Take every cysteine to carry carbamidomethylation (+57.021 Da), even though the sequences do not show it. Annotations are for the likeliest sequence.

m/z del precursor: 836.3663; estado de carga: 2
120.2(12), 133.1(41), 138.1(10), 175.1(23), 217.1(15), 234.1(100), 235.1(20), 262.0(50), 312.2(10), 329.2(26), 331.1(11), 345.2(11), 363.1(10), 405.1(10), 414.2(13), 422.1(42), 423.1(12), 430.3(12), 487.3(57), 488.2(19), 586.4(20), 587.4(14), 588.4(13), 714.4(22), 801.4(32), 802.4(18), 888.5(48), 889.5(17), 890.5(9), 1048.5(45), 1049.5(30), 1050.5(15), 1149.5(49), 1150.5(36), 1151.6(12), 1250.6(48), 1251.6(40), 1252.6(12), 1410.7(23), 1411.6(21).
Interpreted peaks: 175.1 is y1 +R | 329.2 is y3 +GP | 430.3 is y4 +T | 487.3 is y5 +G | 586.4 is y6 +V | 714.4 is y7 +Q | 801.4 is y8 +S | 888.5 is y9 +S | 1048.5 is y10 +C | 1149.5 is y11 +T | 1250.6 is y12 +T | 1410.7 is y13 +C | 262.0 is b2 +NF | 422.1 is b3 +C | 312.2 is y3-NH3 | 405.1 is b3-NH3 | 234.1 is a2 | 120.2 is Imm-F | 423.1 is b3 iso1 | 488.2 is y5 iso1 | 802.4 is y8 iso1 | 889.5 is y9 iso1 | 1049.5 is y10 iso1 | 1150.5 is y11 iso1 | 1251.6 is y12 iso1 | 1411.6 is y13 iso1
First choice: NFCTTCSSQVGTGPR, probability 99%
Modified residues: only the fixed ones | Chemical formula: C66H106N22O25S2 | Mass error: +2.4 ppm | Bonds covered: 12 of 14 | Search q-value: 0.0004 | Organism: Sus scrofa | Measured neutral mass: 1670.718 Da

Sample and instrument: Sample source (organism): Sus scrofa domesticus. Experimental condition: strain: Yorkshire; material: seminal plasma extracellular vesicles; extract: ultracentrifugation-isolated vesicles, urea lysis, FASP trypsin digest. Proteolytic enzyme: trypsin. Mass spectrometer: Orbitrap Fusion. Fragmentation method: HCD. Fragment masses are of low resolution, good to about 0.5 m/z.